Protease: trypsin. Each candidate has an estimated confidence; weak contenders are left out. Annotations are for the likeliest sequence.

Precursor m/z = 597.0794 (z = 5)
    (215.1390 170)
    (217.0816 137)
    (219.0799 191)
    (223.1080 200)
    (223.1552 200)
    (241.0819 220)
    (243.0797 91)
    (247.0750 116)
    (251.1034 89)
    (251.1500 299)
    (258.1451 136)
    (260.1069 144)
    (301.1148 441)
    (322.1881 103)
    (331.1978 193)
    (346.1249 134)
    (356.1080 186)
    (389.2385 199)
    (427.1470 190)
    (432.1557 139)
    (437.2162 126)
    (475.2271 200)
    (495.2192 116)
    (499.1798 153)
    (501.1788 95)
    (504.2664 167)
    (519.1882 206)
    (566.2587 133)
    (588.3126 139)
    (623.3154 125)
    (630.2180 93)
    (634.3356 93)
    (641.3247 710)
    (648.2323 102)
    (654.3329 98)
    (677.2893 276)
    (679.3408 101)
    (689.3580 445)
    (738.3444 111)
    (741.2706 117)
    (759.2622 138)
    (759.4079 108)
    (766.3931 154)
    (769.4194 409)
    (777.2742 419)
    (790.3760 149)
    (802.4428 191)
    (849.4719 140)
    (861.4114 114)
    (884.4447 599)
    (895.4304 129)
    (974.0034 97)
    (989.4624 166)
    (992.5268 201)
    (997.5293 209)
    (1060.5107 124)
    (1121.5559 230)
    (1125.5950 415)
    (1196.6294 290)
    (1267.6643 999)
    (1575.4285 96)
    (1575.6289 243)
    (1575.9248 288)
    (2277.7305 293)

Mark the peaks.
{"y3+": 389.24, "y4+": 504.27, "y5+": 641.32, "y6+": 769.42, "y7+": 884.44, "y8+": 997.53, "y10+": 1125.60, "y11+": 1196.63, "y12+": 1267.66, "y12++": 634.34, "y14++": 759.41, "b3+": 301.11, "b4+": 432.16, "b5+": 519.19, "b6+": 648.23, "b7+": 777.27, "y2-H2O+": 258.15, "y5-H2O+": 623.32, "b5-H2O+": 501.18, "b6-H2O+": 630.22, "b7-H2O+": 759.26, "int(SE)": 217.08, "int(MS)": 219.08, "int(IH-CO)": 223.16, "int(DM)": 247.08, "int(IH)": 251.15, "int(MQ)": 260.11, "int(AIH)": 322.19, "int(SEE)": 346.12, "int(DAIH)": 437.22, "int(HDLE)": 495.22}

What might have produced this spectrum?
NADMSEEMQEDAIHIAAGAIDKHDLEK
Chance of being right: 0.99

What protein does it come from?
Dynein light chain (DLC, Q94758), residues 10 to 36.

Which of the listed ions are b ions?
b3, b4, b5, b6 and b7.

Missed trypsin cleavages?
Missed sites: 1, after K22.